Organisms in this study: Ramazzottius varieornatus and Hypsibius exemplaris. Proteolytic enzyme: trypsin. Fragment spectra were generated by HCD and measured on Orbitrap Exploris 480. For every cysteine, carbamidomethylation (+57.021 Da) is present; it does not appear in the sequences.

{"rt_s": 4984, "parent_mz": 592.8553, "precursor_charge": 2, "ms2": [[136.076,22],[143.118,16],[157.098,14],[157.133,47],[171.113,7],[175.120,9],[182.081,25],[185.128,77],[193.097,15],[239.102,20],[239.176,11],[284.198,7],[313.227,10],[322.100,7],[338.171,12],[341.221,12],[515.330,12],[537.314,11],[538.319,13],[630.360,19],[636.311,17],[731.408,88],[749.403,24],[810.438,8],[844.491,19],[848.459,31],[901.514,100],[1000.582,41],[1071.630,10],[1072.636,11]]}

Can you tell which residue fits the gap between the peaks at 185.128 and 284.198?
Measured gap 99.070 versus residue mass 99.068: a match to valine (V).

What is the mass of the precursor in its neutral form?
Taking the proton mass 1.00728 off the m/z and then multiplying by 2 gives 1183.696 Da.

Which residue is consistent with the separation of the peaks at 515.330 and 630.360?
A gap of 115.030 fits aspartate (D), residue mass 115.027.

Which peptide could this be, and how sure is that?
LAVGITDNLIR
Chance of being right: 99%

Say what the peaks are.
[(901.51, "y8"), (731.41, "y6"), (185.13, "b2"), (157.13, "a2"), (1000.58, "y9"), (630.36, "y5"), (844.49, "y7"), (143.12, "internal-AV-CO"), (157.10, "internal-VG"), (515.33, "y4"), (341.22, "b4"), (1072.64, "y10 isotope"), (313.23, "a4"), (1071.63, "y10"), (175.12, "y1"), (171.11, "internal-AV"), (284.20, "b3")]

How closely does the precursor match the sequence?
m/z (calc) = 592.8535; error = +3.0 ppm.

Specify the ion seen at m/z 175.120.
The annotation at m/z 175.120 is y1, which stands for the last residue (R), charge 1+.

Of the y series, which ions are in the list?
y1, y4, y5, y6, y7, y8, y9 and y10.

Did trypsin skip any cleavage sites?
None.